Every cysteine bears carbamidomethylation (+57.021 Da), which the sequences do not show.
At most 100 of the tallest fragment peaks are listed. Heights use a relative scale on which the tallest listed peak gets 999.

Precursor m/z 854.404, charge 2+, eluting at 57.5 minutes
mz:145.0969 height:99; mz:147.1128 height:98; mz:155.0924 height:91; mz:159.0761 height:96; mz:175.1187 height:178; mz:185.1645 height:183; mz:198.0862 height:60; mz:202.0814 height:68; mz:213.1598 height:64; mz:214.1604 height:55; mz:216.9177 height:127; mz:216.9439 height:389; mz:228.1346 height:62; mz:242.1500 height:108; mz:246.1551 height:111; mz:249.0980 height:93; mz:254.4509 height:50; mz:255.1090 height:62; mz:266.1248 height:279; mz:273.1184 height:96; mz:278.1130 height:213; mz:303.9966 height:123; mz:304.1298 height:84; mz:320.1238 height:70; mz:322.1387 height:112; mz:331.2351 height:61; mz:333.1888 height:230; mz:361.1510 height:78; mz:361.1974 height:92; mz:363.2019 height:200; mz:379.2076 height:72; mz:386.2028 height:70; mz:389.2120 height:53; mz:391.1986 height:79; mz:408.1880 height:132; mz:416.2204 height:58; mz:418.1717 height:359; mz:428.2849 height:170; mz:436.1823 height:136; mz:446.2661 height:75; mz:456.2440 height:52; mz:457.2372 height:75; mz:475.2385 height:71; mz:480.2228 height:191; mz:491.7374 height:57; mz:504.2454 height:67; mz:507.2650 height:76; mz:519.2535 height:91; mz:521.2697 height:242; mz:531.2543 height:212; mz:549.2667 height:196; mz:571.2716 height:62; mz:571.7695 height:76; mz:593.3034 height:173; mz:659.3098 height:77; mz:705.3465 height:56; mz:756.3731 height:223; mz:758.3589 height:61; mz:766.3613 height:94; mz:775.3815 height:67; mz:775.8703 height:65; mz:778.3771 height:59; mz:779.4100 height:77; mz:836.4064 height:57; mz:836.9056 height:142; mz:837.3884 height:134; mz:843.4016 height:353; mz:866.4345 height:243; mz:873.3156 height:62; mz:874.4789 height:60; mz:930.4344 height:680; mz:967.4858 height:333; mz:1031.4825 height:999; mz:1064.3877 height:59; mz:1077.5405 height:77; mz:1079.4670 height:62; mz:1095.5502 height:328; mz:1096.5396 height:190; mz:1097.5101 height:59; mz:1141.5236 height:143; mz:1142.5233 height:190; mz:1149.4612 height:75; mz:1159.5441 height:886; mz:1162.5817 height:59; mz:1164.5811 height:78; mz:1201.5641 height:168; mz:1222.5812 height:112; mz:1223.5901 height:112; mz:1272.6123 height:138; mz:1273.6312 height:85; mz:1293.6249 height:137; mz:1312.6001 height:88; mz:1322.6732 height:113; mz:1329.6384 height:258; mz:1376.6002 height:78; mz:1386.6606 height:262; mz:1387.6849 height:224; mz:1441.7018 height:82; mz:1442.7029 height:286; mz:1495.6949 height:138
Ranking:
  SAYGGLQTSSYLM[Oxidation]SAR, probability 0.99
Elemental formula: C72H114N20O26S
Intensity explained: 56%
Protein's organism: Bos taurus
Residues the ladder does not order: S1-A2
Labelled peaks:
* 159.0761 = b2
* 175.1187 = y1
* 228.1346 = internal-GGL
* 242.1500 = internal-LQ
* 246.1551 = y2
* 278.1130 = internal-YGG
* 304.1298 = b3-H2O
* 322.1387 = b3
* 333.1888 = y3
* 361.1510 = b4-H2O
* 391.1986 = internal-YGGL
* 408.1880 = a5
* 418.1717 = b5-H2O
* 436.1823 = b5
* 480.2228 = y4
* 521.2697 = a6
* 531.2543 = b6-H2O
* 549.2667 = b6
* 571.2716 = y10-H2O++
* 571.7695 = y10-NH3++
* 593.3034 = y5
* 659.3098 = b7-H2O
* 756.3731 = y6
* 766.3613 = y14-H2O++
* 775.3815 = y14++
* 778.3771 = b8
* 843.4016 = y7
* 866.4345 = y8-CH4SO
* 930.4344 = y8
* 967.4858 = y9-CH4SO
* 1031.4825 = y9
* 1141.5236 = y10-H2O
* 1142.5233 = y10-NH3
* 1159.5441 = y10
* 1272.6123 = y11
* 1312.6001 = y12-NH3
* 1322.6732 = y13-CH4SO
* 1329.6384 = y12
* 1386.6606 = y13

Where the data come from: Organism of origin: Bos taurus. Recorded for this sample: material: hypothalamic arcuate nucleus. Proteins were proteolysed with trypsin. Peptides were fragmented with HCD and the spectra were recorded on Q Exactive HF.